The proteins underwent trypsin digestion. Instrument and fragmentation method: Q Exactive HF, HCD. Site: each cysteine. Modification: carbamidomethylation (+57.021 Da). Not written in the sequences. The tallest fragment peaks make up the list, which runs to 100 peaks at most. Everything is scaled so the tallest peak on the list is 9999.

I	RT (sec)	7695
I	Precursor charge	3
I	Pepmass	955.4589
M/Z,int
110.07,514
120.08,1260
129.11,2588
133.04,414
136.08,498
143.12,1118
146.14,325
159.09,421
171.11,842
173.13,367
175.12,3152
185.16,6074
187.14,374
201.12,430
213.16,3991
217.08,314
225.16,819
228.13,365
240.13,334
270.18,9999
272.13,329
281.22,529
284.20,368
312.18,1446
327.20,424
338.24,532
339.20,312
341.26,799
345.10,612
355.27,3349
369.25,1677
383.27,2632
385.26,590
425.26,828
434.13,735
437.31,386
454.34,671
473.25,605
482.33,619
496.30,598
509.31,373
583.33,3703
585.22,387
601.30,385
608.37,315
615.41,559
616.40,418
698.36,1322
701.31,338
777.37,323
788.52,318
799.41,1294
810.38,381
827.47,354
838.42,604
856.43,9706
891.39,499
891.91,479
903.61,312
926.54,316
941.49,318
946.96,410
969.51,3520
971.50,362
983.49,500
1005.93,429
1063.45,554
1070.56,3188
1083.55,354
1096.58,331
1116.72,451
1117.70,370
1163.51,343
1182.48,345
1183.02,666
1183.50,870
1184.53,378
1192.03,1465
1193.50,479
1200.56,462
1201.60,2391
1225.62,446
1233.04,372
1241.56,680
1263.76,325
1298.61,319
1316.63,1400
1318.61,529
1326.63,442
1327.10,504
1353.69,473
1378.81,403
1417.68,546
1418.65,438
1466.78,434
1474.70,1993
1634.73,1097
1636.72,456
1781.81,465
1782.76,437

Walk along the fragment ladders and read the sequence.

With a charge of 3+, the precursor at m/z 955.4589 amounts to 2863.355 Da as a neutral molecule.

Here is the y series, read from the C-terminus and starting from water plus a proton (19.018):
y1 175.12: +156.10 = R
y2 312.18: +137.06 = H
y3 425.26: +113.08 = L/I
y4 496.30: +71.04 = A
y5 583.33: +87.03 = S
y6 698.36: +115.03 = D
y7 799.41: +101.05 = T
y8 856.43: +57.02 = G
y9 969.51: +113.08 = L/I
y10 1070.56: +101.05 = T
y11 1201.60: +131.04 = M
y12 1316.63: +115.03 = D
y13 1417.68: +101.05 = T
y14 1474.70: +57.02 = G
y15 1634.73: +160.03 = C(+57.02)
y16 1781.81: +147.08 = F
From the last y ion to the intact peptide (MH+): 1082.55 = a stretch that the mass alone does not identify

b ladder from the N-terminus, baseline proton = 1.007:
b2 213.16: +212.15 = possibly L/I + V
b3 270.18: +57.02 = G
b4 383.27: +113.09 = L/I
b5 482.33: +99.06 = V

Joining the ladders at b 482.33 and y 1781.81: 601.23 = a stretch that the mass alone does not identify

Combined: [gap 212.15]GLV[gap 601.23]FCGTDMTLGTDSALHR. These steps give only the mass of each gap. L = Leu or Ile.

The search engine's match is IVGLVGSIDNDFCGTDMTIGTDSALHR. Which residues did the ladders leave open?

IV accounts for the 212.15 gap (calc. 212.152).
GSIDND accounts for the 601.23 gap (calc. 601.234).
Whole peptide: calculated 2863.348 Da, measured 2863.355.

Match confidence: very strong
Fragment matches: imm. H 110.07 | imm. F 120.08 | imm. C(cam) 133.04 | int. GL-CO 143.12 | int. GL 171.11 | int. SI-CO 173.13 | y1 175.12 | a2 185.16 | int. SI 201.12 | b2 213.16 | int. TD 217.08 | b3 270.18 | y2 312.18 | int. GLVG 327.20 | int. DND 345.10 | a4 355.27 | int. VGLV 369.25 | b4 383.27 | y3 425.26 | int. CGTD 434.13 | a5 454.34 | b5 482.33 | y4 496.30 | y5 583.33 | y11²⁺ 601.30 | b7-H2O 608.37 | y6 698.36 | y7 799.41 | y8-H2O 838.42 | y8 856.43 | y16²⁺ 891.39 | y9 969.51 | y18²⁺ 1005.93 | y19²⁺ 1063.45 | y10 1070.56 | y21²⁺ 1163.51 | y22-H2O²⁺ 1183.02 | y22-NH3²⁺ 1183.50 | y22²⁺ 1192.03 | y11 1201.60 | y23-NH3²⁺ 1233.04 | y23²⁺ 1241.56 | y12-H2O 1298.61 | y12 1316.63 | y13 1417.68 | y14 1474.70 | y15 1634.73 | y16 1781.81